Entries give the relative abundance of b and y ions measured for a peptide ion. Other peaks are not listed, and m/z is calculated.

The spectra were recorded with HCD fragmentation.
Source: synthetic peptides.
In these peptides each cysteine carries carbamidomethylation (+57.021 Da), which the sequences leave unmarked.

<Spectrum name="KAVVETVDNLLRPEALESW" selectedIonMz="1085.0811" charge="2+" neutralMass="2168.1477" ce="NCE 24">
<MZ>831.388 939.520 983.036 874.999 1338.774 987.489 842.462 727.435 527.319 1182.673 398.276 1100.573 818.457 1069.589 1327.700 299.208 292.129 628.366 782.938 1442.727 605.293 205.097 534.256 956.505 421.172 1213.658 200.139</MZ>
<relInt>100 96 77 44 43 38 28 21 20 20 17 16 15 15 12 11 9 9 7 7 6 5 5 5 4 4 3</relInt>
<label>"y7" "b17^2" "b18^2" "b16^2" "b12" "y8" "b8" "b7" "b5" "b11" "b4" "y9" "b15^2" "b10" "y11" "b3" "y2" "b6" "b14^2" "y12" "y5" "y1" "y4" "b9" "y3" "y10" "b2"</label>
</Spectrum>

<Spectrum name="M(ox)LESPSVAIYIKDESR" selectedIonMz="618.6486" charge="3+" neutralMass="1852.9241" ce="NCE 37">
<MZ>910.463 1094.584 634.315 1023.547 747.400 261.127 262.151 506.221 391.194 689.372 390.169 1280.684 1193.652 455.735 1377.737 547.796 640.846 732.888 175.119 512.277 317.661 477.201</MZ>
<relInt>100 68 49 48 44 28 28 28 27 23 15 15 14 12 10 8 8 8 7 6 2 2</relInt>
<label>"y7" "y9" "y5" "y8" "y6" "b2" "y2" "y4" "y3" "y12^2" "b3" "y11" "y10" "y7^2" "y12" "y9^2" "y11^2" "y13^2" "y1" "y8^2" "y5^2" "b4"</label>
</Spectrum>

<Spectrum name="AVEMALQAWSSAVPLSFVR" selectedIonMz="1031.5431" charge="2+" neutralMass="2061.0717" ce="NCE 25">
<MZ>718.425 1248.674 1062.594 1319.711 814.413 1447.769 975.562 817.493 1000.492 502.233 1344.662 615.317 743.376 888.530 1087.524 1560.853 508.288 175.119 300.155 421.256 1245.593 431.196 274.187 1174.556 1631.890 171.113</MZ>
<relInt>100 37 32 27 21 18 16 15 14 12 12 11 10 10 8 7 5 4 4 4 4 3 2 2 2 1</relInt>
<label>"y6" "y11" "y10" "y12" "b8" "y13" "y9" "y7" "b9" "b5" "b13" "b6" "b7" "y8" "b10" "y14" "y4" "y1" "b3" "y3" "b12" "b4" "y2" "b11" "y15" "b2"</label>
</Spectrum>

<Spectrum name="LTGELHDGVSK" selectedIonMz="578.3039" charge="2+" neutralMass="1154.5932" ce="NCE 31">
<MZ>521.762 941.469 471.238 642.321 755.405 215.139 234.145 1042.516 505.262 390.235 401.203 147.113 922.463 378.206 884.447 766.373 651.346 442.727 1009.495 272.160 321.664 823.394 333.213</MZ>
<relInt>100 78 55 43 31 30 26 25 22 18 13 12 10 8 8 6 5 4 4 3 3 3 1</relInt>
<label>"y10^2" "y9" "y9^2" "y6" "y7" "b2" "y2" "y10" "y5" "y4" "b4" "y1" "b9" "y7^2" "y8" "b7" "b6" "y8^2" "b10" "b3" "y6^2" "b8" "y3"</label>
</Spectrum>

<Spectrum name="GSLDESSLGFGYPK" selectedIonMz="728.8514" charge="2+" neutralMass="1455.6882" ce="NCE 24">
<MZ>244.166 955.488 668.340 1199.558 868.456 1084.531 464.250 373.172 781.424 407.229 502.214 611.319 656.825 1213.537 589.246 258.145 145.061 789.362 147.113 676.278 993.452 1050.474 600.283 846.384 1312.642 700.341 542.769</MZ>
<relInt>100 84 76 69 49 46 35 29 29 21 19 16 15 12 10 9 8 7 6 5 5 5 3 3 3 2 1</relInt>
<label>"y2" "y9" "y6" "y11" "y8" "y10" "y4" "b4" "y7" "y3" "b5" "y5" "y12^2" "b12" "b6" "b3" "b2" "b8" "y1" "b7" "b10" "b11" "y11^2" "b9" "y12" "y13^2" "y10^2"</label>
</Spectrum>

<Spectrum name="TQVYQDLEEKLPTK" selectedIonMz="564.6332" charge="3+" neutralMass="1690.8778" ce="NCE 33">
<MZ>230.114 345.213 682.359 731.893 1072.589 844.477 600.827 715.435 147.113 329.182 458.297 957.562 479.284 1200.647 586.392 248.160 536.798 735.331 492.245 795.922 422.742 620.304 674.343 1363.710 358.221</MZ>
<relInt>100 59 59 52 31 28 22 20 17 17 14 13 11 11 10 8 8 5 4 3 2 2 2 2 1</relInt>
<label>"b2" "y3" "y11^2" "y12^2" "y9" "y7" "y10^2" "y6" "y1" "b3" "y4" "y8" "y8^2" "y10" "y5" "y2" "y9^2" "b6" "b4" "y13^2" "y7^2" "b5" "b11^2" "y11" "y6^2"</label>
</Spectrum>

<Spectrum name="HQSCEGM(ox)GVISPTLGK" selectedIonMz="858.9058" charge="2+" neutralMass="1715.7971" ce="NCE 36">
<MZ>515.319 266.125 204.134 602.351 317.218 1002.377 903.308 147.113 715.435 1115.461 418.266 642.230 846.287 871.525 353.157 452.158 699.252 513.187 1202.493 501.692 1075.582 1400.593</MZ>
<relInt>100 84 78 71 57 38 30 25 20 19 18 17 13 13 12 12 11 10 10 8 3 2</relInt>
<label>"y5" "b2" "y2" "y6" "y3" "b9" "b8" "y1" "y7" "b10" "y4" "b5" "b7" "y9" "b3" "b8^2" "b6" "b4" "b11" "b9^2" "y11" "b13"</label>
</Spectrum>